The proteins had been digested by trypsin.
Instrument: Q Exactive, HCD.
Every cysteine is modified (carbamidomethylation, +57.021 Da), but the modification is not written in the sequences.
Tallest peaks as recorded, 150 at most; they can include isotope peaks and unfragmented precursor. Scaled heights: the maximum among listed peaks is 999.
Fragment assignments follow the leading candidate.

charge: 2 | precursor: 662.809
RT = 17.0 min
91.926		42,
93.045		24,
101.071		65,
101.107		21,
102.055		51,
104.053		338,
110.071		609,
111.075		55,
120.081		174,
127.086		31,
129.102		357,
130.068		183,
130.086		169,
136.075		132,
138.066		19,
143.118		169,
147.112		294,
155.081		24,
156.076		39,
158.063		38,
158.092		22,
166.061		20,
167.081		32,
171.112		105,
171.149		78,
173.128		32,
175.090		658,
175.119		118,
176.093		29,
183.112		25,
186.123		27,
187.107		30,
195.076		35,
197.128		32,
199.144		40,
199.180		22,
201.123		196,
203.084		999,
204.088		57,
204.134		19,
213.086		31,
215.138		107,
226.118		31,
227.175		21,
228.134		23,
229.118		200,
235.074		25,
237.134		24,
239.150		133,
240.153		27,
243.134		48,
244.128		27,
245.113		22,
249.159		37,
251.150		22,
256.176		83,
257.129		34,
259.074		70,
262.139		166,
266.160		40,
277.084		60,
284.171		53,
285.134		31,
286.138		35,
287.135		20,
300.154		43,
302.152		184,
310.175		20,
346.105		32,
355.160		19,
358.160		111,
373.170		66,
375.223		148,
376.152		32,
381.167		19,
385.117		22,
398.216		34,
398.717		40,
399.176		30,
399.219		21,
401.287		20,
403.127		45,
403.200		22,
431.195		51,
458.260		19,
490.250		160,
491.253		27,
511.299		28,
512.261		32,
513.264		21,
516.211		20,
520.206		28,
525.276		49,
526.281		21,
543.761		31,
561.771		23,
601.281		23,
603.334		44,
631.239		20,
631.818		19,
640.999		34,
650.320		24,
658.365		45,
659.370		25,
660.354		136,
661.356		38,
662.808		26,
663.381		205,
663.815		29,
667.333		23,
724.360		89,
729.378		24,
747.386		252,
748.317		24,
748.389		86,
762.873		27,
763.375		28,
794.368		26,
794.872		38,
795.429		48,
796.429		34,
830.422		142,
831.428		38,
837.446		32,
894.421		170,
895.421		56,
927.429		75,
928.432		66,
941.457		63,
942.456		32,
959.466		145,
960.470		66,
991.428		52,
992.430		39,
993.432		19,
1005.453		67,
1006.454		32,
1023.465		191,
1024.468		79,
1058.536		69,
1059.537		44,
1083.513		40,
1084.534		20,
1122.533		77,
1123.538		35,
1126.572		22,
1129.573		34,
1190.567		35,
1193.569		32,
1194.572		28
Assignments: y1 = 147.11 | y2 = 262.14 | y3 = 375.22 | y4 = 490.25 | y5 = 603.33 | y6 = 660.35 | y7 = 747.39 | y8 = 894.42 | y9 = 1023.47 | y10 = 1122.53 | y10^2+ = 561.77 | y11 = 1193.57 | b2 = 203.08 | b3 = 302.15 | b4 = 431.20 | y1-18 = 129.10 | y1-17 = 130.09 | y2-18 = 244.13 | y2-17 = 245.11 | y7-18 = 729.38 | y8-64 = 830.42 | y9-64 = 959.47 | y9-18 = 1005.45 | y10-64 = 1058.54 | y11-64 = 1129.57 | a2 = 175.09 | a4 = 403.20 | parent^2+ = 662.81 | AV-28 internal = 143.12 | AV internal = 171.11 | VE-28 internal = 201.12 | VE internal = 229.12 | M[Oxidation]S internal = 235.07 | EM[Oxidation]-18 internal = 259.07 | EM[Oxidation] internal = 277.08 | GLD internal = 286.14 | AVE internal = 300.15 | SGLD internal = 373.17 | VEM[Oxidation] internal = 376.15 | immonium K = 101.11 | immonium E = 102.06 | immonium M = 104.05 | a2 isotope = 176.09 | b2 isotope = 204.09 | y4 isotope = 491.25 | y6 isotope = 661.36 | y7 isotope = 748.39 | y8-64 isotope = 831.43 | y8 isotope = 895.42 | y9-64 isotope = 960.47 | y9-18 isotope = 1006.45 | y9 isotope = 1024.47 | y10-64 isotope = 1059.54 | y10 isotope = 1123.54 | y11 isotope = 1194.57
Suggested sequence: MAVEM[Oxidation]SGLDLDK
Reliability: 99%
Modifications: oxidation on M5; Calculated mass: 1323.6050 Da; Explained intensity: 59%; Protein's organism: Acetivibrio thermocellus; Observed mass: 1323.603 Da; Order taken from the database: none